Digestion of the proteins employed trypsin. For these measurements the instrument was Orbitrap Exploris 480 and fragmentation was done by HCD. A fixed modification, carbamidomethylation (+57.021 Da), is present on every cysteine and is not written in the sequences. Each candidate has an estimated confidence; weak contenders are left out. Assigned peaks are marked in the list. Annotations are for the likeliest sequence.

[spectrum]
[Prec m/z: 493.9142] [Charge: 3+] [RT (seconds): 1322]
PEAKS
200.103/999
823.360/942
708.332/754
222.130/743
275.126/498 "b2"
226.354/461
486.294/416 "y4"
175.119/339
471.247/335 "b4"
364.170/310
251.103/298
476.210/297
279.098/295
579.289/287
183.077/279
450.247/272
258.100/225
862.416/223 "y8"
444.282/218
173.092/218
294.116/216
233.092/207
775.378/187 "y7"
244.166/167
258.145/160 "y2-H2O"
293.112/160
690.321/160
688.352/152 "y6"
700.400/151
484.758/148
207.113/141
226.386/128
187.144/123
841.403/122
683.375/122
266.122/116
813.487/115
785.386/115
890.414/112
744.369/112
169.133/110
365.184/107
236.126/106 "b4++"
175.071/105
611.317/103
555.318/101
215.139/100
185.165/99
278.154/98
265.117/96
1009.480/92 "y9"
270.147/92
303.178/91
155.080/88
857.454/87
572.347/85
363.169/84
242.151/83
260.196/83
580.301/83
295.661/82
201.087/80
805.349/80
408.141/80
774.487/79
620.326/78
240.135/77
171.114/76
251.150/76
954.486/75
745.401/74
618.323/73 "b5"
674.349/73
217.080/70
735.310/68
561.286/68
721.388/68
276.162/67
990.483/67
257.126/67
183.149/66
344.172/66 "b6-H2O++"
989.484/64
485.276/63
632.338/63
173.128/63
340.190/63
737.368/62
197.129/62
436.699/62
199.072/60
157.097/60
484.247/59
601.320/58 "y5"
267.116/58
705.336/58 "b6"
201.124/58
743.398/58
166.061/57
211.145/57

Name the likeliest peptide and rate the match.
HHPVFSSSDPLEK
Confidence in the match: secure, 99%
Probable second peptide in the scan: AGGAAVVITEPEHTK (3+, m/z 493.93): 257.126 b4, 611.317 y5, 841.403 y7, 954.486 y8